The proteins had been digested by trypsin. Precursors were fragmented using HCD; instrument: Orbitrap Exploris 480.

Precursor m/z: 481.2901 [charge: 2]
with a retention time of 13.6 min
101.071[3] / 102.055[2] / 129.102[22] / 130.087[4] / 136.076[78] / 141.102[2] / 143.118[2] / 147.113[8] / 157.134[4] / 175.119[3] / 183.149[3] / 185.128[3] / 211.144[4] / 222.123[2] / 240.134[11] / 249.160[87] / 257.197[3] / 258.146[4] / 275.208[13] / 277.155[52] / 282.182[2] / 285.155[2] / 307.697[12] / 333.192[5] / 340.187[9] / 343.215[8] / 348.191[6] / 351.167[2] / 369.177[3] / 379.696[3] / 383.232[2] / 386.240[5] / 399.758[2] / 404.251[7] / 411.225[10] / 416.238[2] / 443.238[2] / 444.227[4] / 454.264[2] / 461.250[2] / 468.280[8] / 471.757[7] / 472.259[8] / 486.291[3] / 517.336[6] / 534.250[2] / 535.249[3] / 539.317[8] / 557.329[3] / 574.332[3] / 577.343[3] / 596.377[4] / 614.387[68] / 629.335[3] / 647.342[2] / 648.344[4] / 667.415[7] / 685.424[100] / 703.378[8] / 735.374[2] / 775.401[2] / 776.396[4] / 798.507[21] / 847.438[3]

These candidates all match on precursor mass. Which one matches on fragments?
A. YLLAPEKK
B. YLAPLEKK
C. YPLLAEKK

Answer: B
b and y ions matched: 8 for A, 12 for B and 5 for C.

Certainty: almost certain, 99%
Fragment ions: 147.11 [y1], 275.21 [y2], 404.25 [y3], 517.34 [y4], 614.39 [y5], 307.70 [y5 2+], 685.42 [y6], 343.22 [y6 2+], 798.51 [y7], 399.76 [y7 2+], 277.16 [b2], 348.19 [b3], 129.10 [y1-H2O], 130.09 [y1-NH3], 257.20 [y2-H2O], 386.24 [y3-H2O], 596.38 [y5-H2O], 667.42 [y6-H2O], 249.16 [a2], 157.13 [int(LA-CO)], 183.15 [int(PL-CO)], 185.13 [int(LA)], 211.14 [int(PL)], 240.13 [int(EK-H2O)], 258.15 [int(EK)], 282.18 [int(LAP)], 340.19 [int(PLE)], 411.23 [int(APLE)], 468.28 [int(PLEK)], 102.06 [immonium E], 136.08 [immonium Y]